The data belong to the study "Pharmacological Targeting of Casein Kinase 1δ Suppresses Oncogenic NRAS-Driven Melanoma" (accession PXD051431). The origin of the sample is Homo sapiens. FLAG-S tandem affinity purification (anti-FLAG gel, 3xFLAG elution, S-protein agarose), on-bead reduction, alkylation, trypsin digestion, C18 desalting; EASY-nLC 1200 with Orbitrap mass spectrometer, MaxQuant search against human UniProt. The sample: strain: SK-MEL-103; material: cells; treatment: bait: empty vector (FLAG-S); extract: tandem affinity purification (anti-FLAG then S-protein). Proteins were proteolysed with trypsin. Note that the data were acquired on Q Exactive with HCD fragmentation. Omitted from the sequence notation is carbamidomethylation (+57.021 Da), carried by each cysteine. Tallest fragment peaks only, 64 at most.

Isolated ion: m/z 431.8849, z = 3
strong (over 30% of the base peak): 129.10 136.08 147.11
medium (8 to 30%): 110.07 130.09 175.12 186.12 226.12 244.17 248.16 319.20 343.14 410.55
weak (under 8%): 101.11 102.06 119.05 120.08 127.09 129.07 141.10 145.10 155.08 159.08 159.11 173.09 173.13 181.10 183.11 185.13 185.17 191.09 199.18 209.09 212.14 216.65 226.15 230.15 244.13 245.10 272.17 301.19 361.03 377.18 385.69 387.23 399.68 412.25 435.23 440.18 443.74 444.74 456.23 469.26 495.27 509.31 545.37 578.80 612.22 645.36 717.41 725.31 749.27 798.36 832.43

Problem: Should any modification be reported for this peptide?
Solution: Yes. To report: oxidation on M1.

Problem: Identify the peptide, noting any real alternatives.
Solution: M[+15.9949]ADKDGDLIATK (confident, 99%)

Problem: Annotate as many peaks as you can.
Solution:
mz,ion
147.11,y1
248.16,y2
319.20,y3
216.65,y4 2+
545.37,y5
717.41,y7
832.43,y8
749.27,b7
129.10,y1-H2O
130.09,y1-NH3
230.15,y2-H2O
301.19,y3-H2O
155.08,b2-CH4SO
191.09,a2
410.55,p-CH4SO 3+
101.11,imm K

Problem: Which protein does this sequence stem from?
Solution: Calumenin (CALU, O43852), residues 162 to 173.

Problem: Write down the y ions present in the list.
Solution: y1, y2, y3, y4, y5, y7 and y8.

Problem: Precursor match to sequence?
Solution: We calculate m/z 431.8833, so the error is +3.6 ppm.

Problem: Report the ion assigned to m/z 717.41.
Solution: mz=717.41; ion=y7; description=the last 7 residues (GDLIATK), charge 1+